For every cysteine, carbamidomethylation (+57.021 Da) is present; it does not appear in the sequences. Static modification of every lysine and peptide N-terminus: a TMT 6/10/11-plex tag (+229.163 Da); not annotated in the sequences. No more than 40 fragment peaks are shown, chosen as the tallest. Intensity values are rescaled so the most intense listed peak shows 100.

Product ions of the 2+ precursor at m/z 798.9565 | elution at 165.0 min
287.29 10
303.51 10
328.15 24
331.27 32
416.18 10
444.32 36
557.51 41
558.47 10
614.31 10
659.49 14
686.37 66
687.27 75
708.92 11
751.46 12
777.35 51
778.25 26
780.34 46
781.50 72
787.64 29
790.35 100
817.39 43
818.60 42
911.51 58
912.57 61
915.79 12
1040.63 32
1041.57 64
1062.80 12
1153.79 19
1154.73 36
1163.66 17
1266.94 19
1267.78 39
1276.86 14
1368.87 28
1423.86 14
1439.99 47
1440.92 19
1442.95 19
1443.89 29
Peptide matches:
- TLLEMPFTLFR, probability 0.99
Mods: only the fixed ones
Chemical formula: C73[13C]4H122N15[15N]O18S
Calculated monoisotopic mass: 1595.8948 Da
Mass error: +2.3 ppm
Cleavages seen: 5 of 10
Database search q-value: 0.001
Protein: Ca2+:Cation Antiporter (PAPYR_1828, A0ABQ8UY87)
Protein positions: 360-370
Precursor neutral mass: 1595.898 Da
Order not shown by the fragments: P6-R11
Interpreted peaks: b1 = 331.27 | a2 = 416.18 | b2 = 444.32 | b3 = 557.51 | b3 iso1 = 558.47 | b4 = 686.37 | y6 = 780.34 | prec-18^2 = 790.35 | b5 = 817.39 | y7 = 911.51 | y8 = 1040.63 | y9 = 1153.79 | y10 = 1266.94

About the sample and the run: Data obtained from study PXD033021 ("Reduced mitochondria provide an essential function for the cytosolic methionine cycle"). The sample derives from Paratrimastix pyriformis. Recorded for this sample: material: cells; tmt channels: differential centrifugation subcellular fractions (LOPIT). Digestion was done with trypsin. Spectra from Orbitrap Fusion, fragmentation method CID. Fragments were measured at unit resolution, so match them within 0.5 m/z.